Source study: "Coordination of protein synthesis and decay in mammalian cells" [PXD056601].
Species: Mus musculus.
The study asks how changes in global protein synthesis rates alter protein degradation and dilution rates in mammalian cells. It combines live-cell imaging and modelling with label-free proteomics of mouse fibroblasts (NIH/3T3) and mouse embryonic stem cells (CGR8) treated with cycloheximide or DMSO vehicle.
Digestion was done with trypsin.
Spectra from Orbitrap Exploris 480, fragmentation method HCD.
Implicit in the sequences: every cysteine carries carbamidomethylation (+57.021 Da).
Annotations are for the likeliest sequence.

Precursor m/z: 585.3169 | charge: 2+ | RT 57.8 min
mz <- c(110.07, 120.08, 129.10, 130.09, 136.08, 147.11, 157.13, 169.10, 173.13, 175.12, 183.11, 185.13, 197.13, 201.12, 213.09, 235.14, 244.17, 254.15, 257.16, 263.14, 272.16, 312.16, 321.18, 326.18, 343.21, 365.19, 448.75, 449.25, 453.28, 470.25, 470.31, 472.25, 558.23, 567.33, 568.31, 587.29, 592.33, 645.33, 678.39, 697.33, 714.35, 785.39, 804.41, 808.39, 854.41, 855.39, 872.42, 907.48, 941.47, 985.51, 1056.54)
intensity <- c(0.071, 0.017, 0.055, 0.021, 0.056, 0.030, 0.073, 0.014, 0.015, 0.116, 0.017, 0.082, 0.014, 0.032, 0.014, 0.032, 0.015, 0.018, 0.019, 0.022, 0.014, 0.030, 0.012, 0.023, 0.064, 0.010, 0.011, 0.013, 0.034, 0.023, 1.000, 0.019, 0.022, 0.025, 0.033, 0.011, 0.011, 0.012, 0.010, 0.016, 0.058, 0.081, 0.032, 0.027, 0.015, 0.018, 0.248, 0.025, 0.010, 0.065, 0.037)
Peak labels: 175.12 y(1), 343.21 y(3), 472.25 y(4), 714.35 y(6), 785.39 y(7), 872.42 y(8), 985.51 y(9), 1056.54 y(10), 185.13 b(2), 326.18 y(3)-NH3, 697.33 y(6)-NH3, 854.41 y(8)-H2O, 855.39 y(8)-NH3, 157.13 a(2), 254.15 internal AIS-H2O, 272.16 internal AIS
Best hit: LAISAQNEPAR (prob. 0.99)
Chemical formula: C49H84N16O17; Calculated monoisotopic mass: 1168.6200 Da; Precursor mass error: -0.7 ppm; Intensity explained: 35%; Bonds covered: 8 of 10; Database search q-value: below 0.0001; From protein: Small subunit processome component 20 homolog (Utp20, Q5XG71); Protein positions: 2251-2261; Organism: Mus musculus